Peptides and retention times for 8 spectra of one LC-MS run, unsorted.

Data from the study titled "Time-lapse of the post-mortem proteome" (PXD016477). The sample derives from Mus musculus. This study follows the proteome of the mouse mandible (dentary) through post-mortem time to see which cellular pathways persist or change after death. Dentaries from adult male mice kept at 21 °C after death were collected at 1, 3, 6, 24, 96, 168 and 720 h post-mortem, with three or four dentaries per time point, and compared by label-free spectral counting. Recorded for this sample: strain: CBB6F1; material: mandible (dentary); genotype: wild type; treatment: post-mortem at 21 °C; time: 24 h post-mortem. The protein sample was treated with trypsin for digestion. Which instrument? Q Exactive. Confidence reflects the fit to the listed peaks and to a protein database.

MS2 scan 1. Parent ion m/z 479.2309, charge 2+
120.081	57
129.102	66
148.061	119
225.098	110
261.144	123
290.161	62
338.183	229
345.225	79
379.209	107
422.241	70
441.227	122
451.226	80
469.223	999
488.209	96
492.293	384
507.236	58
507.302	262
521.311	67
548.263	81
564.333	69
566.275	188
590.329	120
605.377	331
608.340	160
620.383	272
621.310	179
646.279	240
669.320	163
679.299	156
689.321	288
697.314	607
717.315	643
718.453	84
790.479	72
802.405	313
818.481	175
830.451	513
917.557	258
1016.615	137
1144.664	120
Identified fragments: y1 +E = 148.061, y2 +L = 261.144, b2 +HS = 225.098, b3 +L = 338.183, b4 +M = 469.223, b5 +P = 566.275, b6 +M = 697.314, b5-H2O = 548.263, b6-H2O = 679.299, a4 = 441.227, a6 = 669.320
Top hit: HSLMPMLE
Certainty: 0.99
Alternative assignments: n/a
Recorded at 80.0 min

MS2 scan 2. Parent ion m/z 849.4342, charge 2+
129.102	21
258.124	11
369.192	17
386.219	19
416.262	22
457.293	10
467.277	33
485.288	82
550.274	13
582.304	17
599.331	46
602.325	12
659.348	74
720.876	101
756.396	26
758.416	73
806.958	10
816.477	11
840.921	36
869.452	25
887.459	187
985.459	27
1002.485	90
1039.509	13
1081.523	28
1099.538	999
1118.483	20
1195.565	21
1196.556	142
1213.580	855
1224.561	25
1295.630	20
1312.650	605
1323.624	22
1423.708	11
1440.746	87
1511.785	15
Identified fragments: y4 = 416.262, y6 +GE = 602.325, y7 +G = 659.348, y8 +V = 758.416, y9 +E = 887.459, y10 +D = 1002.485, y11 +P = 1099.538, y11++ = 550.274, y12 +N = 1213.580, y13 +V = 1312.650, y14 +K = 1440.746, y14++ = 720.876, y15 +A = 1511.785, y15++ = 756.396, b2 +WA = 258.124, b3 +K = 386.219, b4 +V = 485.288, b5 +N = 599.331, y9-H2O = 869.452, y10-NH3 = 985.459, y11-H2O = 1081.523, y12-H2O = 1195.565, y12-NH3 = 1196.556, y13-NH3 = 1295.630, y14-NH3 = 1423.708, b3-NH3 = 369.192, b4-H2O = 467.277, b5-NH3 = 582.304, a4 = 457.293, prec-NH3++ = 840.921
Top hit: WAKVNPDEVGGEALGR
Certainty: 0.99
Alternative assignments: n/a
Recorded at 64.7 min

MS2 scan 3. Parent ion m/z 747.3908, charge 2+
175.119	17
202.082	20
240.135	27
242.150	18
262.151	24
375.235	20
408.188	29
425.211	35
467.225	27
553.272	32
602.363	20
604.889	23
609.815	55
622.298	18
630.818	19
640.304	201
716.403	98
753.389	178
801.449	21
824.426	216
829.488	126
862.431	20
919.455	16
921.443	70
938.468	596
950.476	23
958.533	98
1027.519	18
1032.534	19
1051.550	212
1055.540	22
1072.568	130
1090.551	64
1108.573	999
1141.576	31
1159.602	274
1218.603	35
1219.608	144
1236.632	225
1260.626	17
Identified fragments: y1 +R = 175.119, y2 +S = 262.151, y3 +Y = 425.211, y4 +Q = 553.272, y5 +S = 640.304, y6 +L = 753.389, y7 +A = 824.426, y8 +N = 938.468, y9 +L = 1051.550, y10 +G = 1108.573, y11 +Q = 1236.632, y3-NH3 = 408.188, y5-H2O = 622.298, y8-NH3 = 921.443, y11-NH3 = 1219.608, y11-H2O++ = 609.815, b3-H2O = 240.135, int(LQ) = 242.150
Top hit: GSLQGLNALSQYSR
Certainty: 0.99
Alternative assignments: n/a
Recorded at 76.9 min

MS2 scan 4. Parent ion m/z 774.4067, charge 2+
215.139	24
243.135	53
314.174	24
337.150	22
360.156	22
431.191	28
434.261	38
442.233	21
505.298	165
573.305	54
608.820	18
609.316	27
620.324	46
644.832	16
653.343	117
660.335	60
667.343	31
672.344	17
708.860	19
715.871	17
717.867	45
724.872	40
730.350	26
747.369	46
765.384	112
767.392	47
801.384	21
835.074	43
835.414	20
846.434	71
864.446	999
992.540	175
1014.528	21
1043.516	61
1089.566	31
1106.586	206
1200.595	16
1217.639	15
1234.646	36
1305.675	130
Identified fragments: y4 = 434.261, y5 +A = 505.298, y6 +D = 620.324, y7 +F = 767.392, y8 +P = 864.446, y9 +K = 992.540, y10 +N = 1106.586, y11 +Q = 1234.646, y12 +A = 1305.675, y12++ = 653.343, y13++ +E = 717.867, b2 +IE = 243.135, b3 +A = 314.174, b4 +Q = 442.233, b9 = 1043.516, b12++ +AKT = 672.344, b13++ +S = 715.871, y8-H2O = 846.434, y10-NH3 = 1089.566, y11-H2O++ = 608.820, y11-NH3++ = 609.316, y12-NH3++ = 644.832, y13-H2O++ = 708.860, b6-NH3 = 667.343, a2 = 215.139, int(PFD) = 360.156, int(PFDA) = 431.191, int(PFDAKT) = 660.335
Top hit: IEAQNKPFDAKTSV
Certainty: 0.99
Alternative assignments: n/a
Recorded at 49.0 min

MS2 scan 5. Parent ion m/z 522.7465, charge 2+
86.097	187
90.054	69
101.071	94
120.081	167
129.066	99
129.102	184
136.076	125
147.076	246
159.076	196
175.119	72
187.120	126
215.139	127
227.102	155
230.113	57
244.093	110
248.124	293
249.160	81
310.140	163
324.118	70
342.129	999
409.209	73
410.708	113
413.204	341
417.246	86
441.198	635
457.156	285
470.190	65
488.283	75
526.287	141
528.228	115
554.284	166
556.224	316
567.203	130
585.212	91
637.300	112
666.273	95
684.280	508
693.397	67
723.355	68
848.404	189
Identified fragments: y1 +A = 90.054, y2 +G = 147.076, y3 +T = 248.124, b2 +GA = 129.066, b3 +D = 244.093, b5 +PE = 470.190, b6 +D = 585.212, b7 +V = 684.280, y3-H2O = 230.113, b6-H2O = 567.203, b7-H2O = 666.273, a2 = 101.071, int(DPE-H2O) = 324.118, int(DPE) = 342.129, int(PEDV) = 441.198, int(DPED) = 457.156, int(PEDVI) = 554.284, imm L/I = 86.097
Top hit: GADPEDVITGA
Certainty: 0.99
Alternative assignments: n/a
Recorded at 69.5 min

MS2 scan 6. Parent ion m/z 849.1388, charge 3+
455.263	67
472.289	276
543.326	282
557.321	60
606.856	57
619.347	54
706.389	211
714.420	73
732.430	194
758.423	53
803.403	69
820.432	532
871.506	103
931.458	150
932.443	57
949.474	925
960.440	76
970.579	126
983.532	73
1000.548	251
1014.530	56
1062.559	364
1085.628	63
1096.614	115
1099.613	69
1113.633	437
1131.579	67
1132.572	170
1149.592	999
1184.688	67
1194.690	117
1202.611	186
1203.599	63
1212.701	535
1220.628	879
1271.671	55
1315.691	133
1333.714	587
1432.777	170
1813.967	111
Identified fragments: y4 = 472.289, y5 +A = 543.326, y6 +Y = 706.389, y7 +N = 820.432, y8 +E = 949.474, y9 +L = 1062.559, y10 +S = 1149.592, y11 +A = 1220.628, y12 +I = 1333.714, y13 +V = 1432.777, b5 = 619.347, b6 +L = 732.430, b9 +PNG = 1000.548, b10 +L = 1113.633, b10++ = 557.321, b11 +V = 1212.701, b11++ = 606.856, y4-NH3 = 455.263, y7-NH3 = 803.403, y8-H2O = 931.458, y8-NH3 = 932.443, y10-H2O = 1131.579, y10-NH3 = 1132.572, y11-H2O = 1202.611, y11-NH3 = 1203.599, y12-H2O = 1315.691, b6-H2O = 714.420, b10-NH3 = 1096.614, b11-H2O = 1194.690
Top hit: LEFTKLPNGLVIASLENYAPLSR
Certainty: 0.99
Alternative assignments: n/a
Recorded at 113.8 min

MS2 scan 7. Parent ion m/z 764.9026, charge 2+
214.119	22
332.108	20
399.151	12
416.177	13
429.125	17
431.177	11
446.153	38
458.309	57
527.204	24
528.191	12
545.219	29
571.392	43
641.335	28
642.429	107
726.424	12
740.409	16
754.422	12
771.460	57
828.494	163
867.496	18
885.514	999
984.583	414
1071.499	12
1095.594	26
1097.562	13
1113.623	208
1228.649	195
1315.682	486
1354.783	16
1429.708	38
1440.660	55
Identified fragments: y4 = 458.309, y5 +L = 571.392, y6 +A = 642.429, y8 +GE = 828.494, y9 +G = 885.514, y10 +V = 984.583, y11 +E = 1113.623, y12 +D = 1228.649, y13 +S = 1315.682, b2 +VN = 214.119, b4 +SD = 416.177, b5 +E = 545.219, b11 = 1071.499, y9-H2O = 867.496, b4-NH3 = 399.151, b5-H2O = 527.204, b5-NH3 = 528.191, int(SDE) = 332.108, int(SDEV) = 431.177, int(NSDE) = 446.153
Top hit: VNSDEVGGEALGRLL
Certainty: 0.99
Alternative assignments: n/a
Recorded at 89.9 min

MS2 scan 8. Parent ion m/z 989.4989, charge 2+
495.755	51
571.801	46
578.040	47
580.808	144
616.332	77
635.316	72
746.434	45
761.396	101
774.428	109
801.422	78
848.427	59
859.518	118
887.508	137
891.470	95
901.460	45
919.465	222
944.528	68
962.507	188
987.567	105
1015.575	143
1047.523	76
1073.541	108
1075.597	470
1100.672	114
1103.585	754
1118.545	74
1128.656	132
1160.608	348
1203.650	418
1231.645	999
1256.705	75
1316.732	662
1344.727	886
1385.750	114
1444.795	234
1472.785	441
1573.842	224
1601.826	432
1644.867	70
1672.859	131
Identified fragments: b6 = 761.396, b7 +S = 848.427, b8 +A = 919.465, b9++ +A = 495.755, b10 +I = 1103.585, b11 +G = 1160.608, b11++ = 580.808, b12 +A = 1231.645, b12++ = 616.332, b13 +L = 1344.727, b14 +Q = 1472.785, b15 +E = 1601.826, b15++ = 801.422, b16 +A = 1672.859, b8-H2O = 901.460, b11-H2O++ = 571.801, a8 = 891.470, a10 = 1075.597, a12 = 1203.650, a13 = 1316.732, a14 = 1444.795, a15 = 1573.842, a16 = 1644.867
Top hit: TDLRFQSAAIGALQEASEA
Certainty: 0.99
Alternative assignments: n/a
Recorded at 95.4 min